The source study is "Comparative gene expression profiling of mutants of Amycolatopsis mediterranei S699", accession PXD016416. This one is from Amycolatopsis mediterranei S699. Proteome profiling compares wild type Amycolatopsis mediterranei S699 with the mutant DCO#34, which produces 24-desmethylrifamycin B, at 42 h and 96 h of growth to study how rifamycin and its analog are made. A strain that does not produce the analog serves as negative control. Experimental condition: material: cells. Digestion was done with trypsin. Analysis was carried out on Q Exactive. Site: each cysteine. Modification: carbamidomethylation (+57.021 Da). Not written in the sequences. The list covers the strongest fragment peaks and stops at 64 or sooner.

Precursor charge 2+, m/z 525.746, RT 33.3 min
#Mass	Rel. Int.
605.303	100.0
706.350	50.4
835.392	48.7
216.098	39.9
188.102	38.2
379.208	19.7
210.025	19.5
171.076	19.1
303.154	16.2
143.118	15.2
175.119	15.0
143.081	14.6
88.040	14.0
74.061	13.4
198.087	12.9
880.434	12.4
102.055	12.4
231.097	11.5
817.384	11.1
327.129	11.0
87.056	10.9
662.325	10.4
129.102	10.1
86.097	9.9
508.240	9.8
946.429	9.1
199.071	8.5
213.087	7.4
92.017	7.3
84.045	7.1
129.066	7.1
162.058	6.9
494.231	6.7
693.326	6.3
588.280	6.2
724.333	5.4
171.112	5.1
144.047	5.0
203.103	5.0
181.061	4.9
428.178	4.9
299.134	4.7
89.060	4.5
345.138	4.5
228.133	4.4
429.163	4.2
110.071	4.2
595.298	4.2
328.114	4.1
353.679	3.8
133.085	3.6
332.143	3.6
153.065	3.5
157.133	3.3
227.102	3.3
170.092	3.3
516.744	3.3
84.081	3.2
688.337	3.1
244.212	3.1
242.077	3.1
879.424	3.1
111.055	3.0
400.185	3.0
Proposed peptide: NTETPEGFR
Confidence in the match: secure
Alternative assignments: none
Chemical formula: C44H67N13O17
Calculated mass: 1049.4778 Da
Share of listed intensity explained: 65%
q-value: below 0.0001
Source protein: SchA/CurD-like protein (RAM_27655, A0A9R0UAR6)
Residues: 95-103
Precursor neutral mass: 1049.477 Da
Residues the ladder does not order: N1-T2, P5-E6, G7-F8
Peak identities: y5 (605.303); y6 (706.350); y7 (835.392); b2 (216.098); a2 (188.102); y3 (379.208); y5(2+) (303.154); y1 (175.119); T immonium (74.061); b2-H2O (198.087); E immonium (102.055); internal-TE (231.097); y7-H2O (817.384); b3-H2O (327.129); a1 (87.056); b2-NH3 (199.071); internal-TE-H2O (213.087); E-H2O immonium (84.045); y5-NH3 (588.280); internal-TE-CO (203.103); b4-H2O (428.178); b3 (345.138); b4-NH3 (429.163); b3-NH3 (328.114); y6(2+) (353.679); internal-TET (332.143); internal-PE (227.102); precursor-H2O(2+) (516.744); y6-H2O (688.337)